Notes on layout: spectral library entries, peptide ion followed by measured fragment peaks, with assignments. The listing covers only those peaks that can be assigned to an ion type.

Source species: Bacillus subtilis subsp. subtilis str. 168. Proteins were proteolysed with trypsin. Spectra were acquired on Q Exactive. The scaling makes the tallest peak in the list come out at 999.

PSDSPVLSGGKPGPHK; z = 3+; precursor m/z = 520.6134
<peaks>
110.072 (318) H immonium
129.102 (999) y1-H2O
157.097 (317) a2
185.092 (195) b2
282.109 (143) b3-H2O
300.120 (251) b3
369.140 (117) b4-H2O
381.225 (113) y3
387.151 (429) b4
484.205 (210) b5
535.298 (887) y5
583.274 (301) b6
777.437 (177) y8
864.474 (671) y9
977.553 (303) y10
</peaks>
Posterior probability: 0.90